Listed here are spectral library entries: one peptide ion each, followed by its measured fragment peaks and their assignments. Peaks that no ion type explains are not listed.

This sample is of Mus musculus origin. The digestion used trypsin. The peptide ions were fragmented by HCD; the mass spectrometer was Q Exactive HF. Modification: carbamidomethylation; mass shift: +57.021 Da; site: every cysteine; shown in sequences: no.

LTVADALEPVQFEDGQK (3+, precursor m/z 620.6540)
> 120.081: 100 (imm F)
> 129.103: 96 (y1-H2O)
> 130.087: 28 (y1-NH3)
> 147.113: 45 (y1)
> 187.144: 32 (a2)
> 197.129: 48 (b2-H2O)
> 215.139: 25 (b2)
> 258.109: 18 (int. ADA)
> 258.146: 34 (y2-NH3)
> 325.187: 30 (int. PVQ)
> 332.193: 41 (y3)
> 447.221: 28 (y4)
> 553.298: 27 (b6-H2O)
> 576.264: 18 (y5)
> 723.331: 34 (y6)
> 834.365: 35 (y7-NH3)
> 851.390: 23 (y7)
> 1047.514: 23 (y9)
Certainty: confident

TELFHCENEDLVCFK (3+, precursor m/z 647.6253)
> 110.072: 66 (imm H)
> 120.081: 70 (imm F)
> 129.103: 65 (y1-H2O)
> 130.087: 28 (y1-NH3)
> 133.043: 19 (imm C(cam))
> 147.113: 36 (y1)
> 203.103: 100 (a2)
> 213.087: 42 (b2-H2O)
> 231.098: 59 (b2)
> 294.182: 42 (y2)
> 398.220: 18 (int. LFH)
> 454.212: 66 (y3)
> 553.282: 35 (y4)
> 666.366: 18 (y5)
> 781.392: 17 (y6)
Certainty: confident